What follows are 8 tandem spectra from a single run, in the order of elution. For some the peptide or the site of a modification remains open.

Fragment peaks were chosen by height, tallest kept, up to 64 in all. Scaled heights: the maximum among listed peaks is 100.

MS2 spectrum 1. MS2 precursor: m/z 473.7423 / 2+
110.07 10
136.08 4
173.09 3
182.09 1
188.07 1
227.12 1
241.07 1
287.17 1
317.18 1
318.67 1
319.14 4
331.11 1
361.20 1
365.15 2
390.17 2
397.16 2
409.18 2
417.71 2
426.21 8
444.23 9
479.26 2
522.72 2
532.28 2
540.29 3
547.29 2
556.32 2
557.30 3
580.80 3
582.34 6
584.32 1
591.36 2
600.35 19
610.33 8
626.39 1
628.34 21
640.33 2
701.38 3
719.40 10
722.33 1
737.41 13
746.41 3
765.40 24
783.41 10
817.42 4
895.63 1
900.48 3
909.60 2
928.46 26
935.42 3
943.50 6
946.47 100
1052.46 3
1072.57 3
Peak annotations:
319.14 y2 +HY
390.17 y3 +A
746.41 y6 +SRL
817.42 y7 +A
444.23 b4
557.30 b5 +L
628.34 b6 +A
765.40 b7 +H
426.21 b4-18
610.33 b6-18
173.09 a2
600.35 a6
737.41 a7
946.47 p
110.07 imm. H
Ranking:
#1 EASRLAHY - probable, 95%

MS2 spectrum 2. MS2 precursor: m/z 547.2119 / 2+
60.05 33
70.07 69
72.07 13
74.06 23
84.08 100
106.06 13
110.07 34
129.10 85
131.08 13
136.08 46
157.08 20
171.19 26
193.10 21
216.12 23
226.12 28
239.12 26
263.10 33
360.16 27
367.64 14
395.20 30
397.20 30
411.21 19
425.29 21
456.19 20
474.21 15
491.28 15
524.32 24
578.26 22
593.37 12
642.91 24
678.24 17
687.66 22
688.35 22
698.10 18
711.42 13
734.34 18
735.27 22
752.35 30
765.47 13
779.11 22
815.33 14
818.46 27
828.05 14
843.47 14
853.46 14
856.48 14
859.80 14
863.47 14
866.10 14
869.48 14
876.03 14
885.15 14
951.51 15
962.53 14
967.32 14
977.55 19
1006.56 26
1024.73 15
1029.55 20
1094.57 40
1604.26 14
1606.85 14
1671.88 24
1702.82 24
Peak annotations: -
Ranking: unassigned

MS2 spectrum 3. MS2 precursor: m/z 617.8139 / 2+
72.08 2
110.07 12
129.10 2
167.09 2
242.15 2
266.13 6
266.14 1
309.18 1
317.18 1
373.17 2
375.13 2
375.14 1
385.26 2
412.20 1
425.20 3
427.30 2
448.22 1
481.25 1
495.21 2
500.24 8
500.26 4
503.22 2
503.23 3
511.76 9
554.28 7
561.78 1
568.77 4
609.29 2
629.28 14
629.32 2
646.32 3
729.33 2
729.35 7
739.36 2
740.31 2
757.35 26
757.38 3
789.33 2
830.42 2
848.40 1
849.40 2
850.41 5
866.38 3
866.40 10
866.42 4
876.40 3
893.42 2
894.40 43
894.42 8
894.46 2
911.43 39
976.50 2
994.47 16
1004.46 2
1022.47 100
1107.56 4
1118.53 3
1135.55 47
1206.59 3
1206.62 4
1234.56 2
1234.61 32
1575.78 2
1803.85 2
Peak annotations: -
Ranking: no confident match

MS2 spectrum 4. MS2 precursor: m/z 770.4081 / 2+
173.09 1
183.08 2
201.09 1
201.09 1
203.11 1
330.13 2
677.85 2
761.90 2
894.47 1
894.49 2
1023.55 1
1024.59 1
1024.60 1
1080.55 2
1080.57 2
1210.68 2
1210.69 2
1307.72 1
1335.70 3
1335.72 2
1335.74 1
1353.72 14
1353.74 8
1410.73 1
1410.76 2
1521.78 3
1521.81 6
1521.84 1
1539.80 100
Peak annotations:
1210.68 y10
1410.76 y12 +AE
201.09 b2 +EA
330.13 b3 +E
1335.72 b12
1023.55 y8-17
1080.57 y9-17
183.08 b2-18
173.09 a2
1307.72 a12
761.90 p-17^2
1539.80 p
Ranking:
#1 EAELGQGRQPLRW - probable, 90%

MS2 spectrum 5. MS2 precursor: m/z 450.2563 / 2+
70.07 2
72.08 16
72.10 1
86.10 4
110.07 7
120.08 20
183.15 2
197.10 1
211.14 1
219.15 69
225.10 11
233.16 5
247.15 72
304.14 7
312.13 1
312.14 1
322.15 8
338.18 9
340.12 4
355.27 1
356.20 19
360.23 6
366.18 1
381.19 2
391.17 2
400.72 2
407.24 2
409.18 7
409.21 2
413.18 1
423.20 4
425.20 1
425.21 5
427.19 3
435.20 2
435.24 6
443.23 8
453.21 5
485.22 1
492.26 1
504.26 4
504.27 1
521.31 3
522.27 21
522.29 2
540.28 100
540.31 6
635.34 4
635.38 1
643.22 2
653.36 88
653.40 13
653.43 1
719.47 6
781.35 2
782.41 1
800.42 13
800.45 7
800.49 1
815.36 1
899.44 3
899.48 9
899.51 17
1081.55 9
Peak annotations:
356.20 y3 +HSL
443.23 y4 +S
540.28 y5 +P
653.36 y6 +L
800.42 y7 +F
400.72 y7^2
247.15 b2 +VF
360.23 b3 +L
338.18 y3-18
425.21 y4-18
522.27 y5-18
635.34 y6-18
782.41 y7-18
219.15 a2
183.15 int LP-28
197.10 int SH-28
211.14 int LP
225.10 int SH
304.14 int PSH-18
312.13 int SHS
322.15 int PSH
409.18 int PSHS
120.08 imm. F
Ranking:
#1 VFLPSHSL - probable, 95%

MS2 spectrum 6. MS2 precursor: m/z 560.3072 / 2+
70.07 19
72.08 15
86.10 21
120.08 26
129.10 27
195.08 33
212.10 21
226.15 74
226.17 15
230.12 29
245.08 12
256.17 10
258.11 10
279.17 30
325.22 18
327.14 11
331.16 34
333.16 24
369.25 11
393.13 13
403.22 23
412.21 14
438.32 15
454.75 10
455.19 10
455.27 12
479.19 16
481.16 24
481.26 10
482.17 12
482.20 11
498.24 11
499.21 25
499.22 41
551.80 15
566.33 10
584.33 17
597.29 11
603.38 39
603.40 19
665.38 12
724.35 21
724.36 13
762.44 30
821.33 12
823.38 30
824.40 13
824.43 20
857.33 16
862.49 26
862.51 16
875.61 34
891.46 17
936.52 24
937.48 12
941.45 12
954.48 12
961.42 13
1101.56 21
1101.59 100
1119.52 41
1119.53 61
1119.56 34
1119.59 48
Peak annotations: -
Ranking: no peptide assigned

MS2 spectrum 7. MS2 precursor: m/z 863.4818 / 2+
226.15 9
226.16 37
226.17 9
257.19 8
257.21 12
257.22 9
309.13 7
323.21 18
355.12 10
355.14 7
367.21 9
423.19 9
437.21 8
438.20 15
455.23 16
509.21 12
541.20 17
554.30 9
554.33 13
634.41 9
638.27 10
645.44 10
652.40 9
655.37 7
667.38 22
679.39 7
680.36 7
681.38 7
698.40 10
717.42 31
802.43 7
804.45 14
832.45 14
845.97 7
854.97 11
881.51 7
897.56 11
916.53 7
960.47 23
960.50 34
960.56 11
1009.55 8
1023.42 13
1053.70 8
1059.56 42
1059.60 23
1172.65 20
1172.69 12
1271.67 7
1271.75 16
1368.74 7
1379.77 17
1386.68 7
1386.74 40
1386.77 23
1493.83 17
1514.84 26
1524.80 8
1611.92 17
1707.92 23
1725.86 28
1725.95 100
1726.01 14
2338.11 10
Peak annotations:
717.42 y7
832.45 y8 +D
960.50 y10 +GA
1059.56 y11 +V
1172.65 y12 +L
1271.75 y13 +V
1386.77 y14 +D
1514.84 y15 +K
1611.92 y16 +P
455.23 b4
554.30 b5 +V
667.38 b6 +L
1009.55 b10
1493.83 b15
1368.74 y14-18
437.21 b4-18
438.20 b4-17
854.97 p-17^2
1725.95 p
652.40 int PKDVLV
Ranking:
#1 NPKDVLVGADSVRAAIT - confident, 99%

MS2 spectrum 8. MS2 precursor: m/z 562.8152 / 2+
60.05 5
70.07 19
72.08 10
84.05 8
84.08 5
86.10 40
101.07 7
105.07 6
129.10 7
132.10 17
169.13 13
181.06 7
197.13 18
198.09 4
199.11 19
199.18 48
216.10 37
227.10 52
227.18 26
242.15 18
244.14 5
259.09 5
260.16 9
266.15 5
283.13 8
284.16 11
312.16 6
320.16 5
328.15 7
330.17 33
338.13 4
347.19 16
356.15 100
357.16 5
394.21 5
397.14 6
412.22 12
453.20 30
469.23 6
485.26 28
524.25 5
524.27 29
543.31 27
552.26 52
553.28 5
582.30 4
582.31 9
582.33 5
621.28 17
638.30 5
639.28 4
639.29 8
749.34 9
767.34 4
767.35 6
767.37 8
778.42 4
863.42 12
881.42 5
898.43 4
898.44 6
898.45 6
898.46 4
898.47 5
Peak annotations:
132.10 y1 +L
260.16 y2 +Q
347.19 y3 +S
543.31 y5 +PV
898.45 y8 +PEE
227.18 b2 +LL
582.31 b5 +PEE
778.42 b7 +PV
242.15 y2-18
330.17 y3-17
881.42 y8-17
199.18 a2
266.15 int PVS-18
284.16 int PVS
338.13 int PEE-18
356.15 int PEE
412.22 int PVSQ
453.20 int PEEP
469.23 int LPEE
552.26 int PEEPV
639.29 int PEEPVS
Ranking:
#1 LLPEEPVSQL - probable, 90%

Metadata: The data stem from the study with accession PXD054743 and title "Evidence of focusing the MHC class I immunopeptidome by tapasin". The sample was prepared from Homo sapiens. The study asks whether the peptide-editing chaperone tapasin focuses the MHC class I peptide repertoire toward high-affinity ligands. MHC class I peptides were eluted from 721.220 cells engineered to express tapasin and one of three closely related allomorphs: HLA-B*44:02 (tapasin dependent), HLA-B*44:05 (tapasin independent) or HLA-B*44:05 W147A (tapasin dependent). The peptides of each line were fractionated into pools and analysed by mass spectrometry. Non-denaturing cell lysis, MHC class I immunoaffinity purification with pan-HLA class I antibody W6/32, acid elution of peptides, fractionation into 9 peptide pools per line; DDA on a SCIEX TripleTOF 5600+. Recorded for this sample: strain: LCL 721.220; material: B-lymphoblast cell line; genotype: HLA-B*44:02 with tapasin; extract: MHC class I immunoaffinity purified peptides, acid eluted; fraction: 8. Measurement was carried out with no protease digestion. Spectra were acquired on TripleTOF 5600.